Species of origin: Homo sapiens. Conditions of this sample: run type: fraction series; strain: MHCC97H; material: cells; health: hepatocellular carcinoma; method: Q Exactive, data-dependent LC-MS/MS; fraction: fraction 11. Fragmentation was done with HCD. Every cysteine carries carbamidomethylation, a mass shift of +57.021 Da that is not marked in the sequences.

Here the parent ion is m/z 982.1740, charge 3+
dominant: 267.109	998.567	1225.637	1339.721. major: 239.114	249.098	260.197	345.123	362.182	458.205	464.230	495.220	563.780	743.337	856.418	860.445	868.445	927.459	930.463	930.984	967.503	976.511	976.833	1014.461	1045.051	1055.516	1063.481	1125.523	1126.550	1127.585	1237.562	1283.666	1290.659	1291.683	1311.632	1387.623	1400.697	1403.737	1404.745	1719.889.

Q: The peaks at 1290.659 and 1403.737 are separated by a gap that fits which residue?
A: The step is 113.078; leucine or isoleucine (L/I) has residue mass 113.084 and matches it.

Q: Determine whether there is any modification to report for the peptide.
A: None.

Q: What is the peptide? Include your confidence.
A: HELDTFLAQAVSTQLYEPDRLQELK, 99%

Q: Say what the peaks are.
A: 239.114 = a2, 249.098 = b2-18, 260.197 = y2, 267.109 = b2, 362.182 = b3-18, 464.230 = b8^2, 495.220 = b4, 563.780 = b10^2, 743.337 = b6, 856.418 = b7, 860.445 = y14^2, 927.459 = b8, 976.511 = prec-17^3, 998.567 = y8, 1045.051 = y18^2, 1055.516 = b9, 1126.550 = b10, 1225.637 = b11, 1290.659 = y10, 1339.721 = y23^2, 1403.737 = y11, 1404.745 = y11 iso1, 1719.889 = y14

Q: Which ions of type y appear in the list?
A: y2, y8, y10, y11, y14, y18 and y23.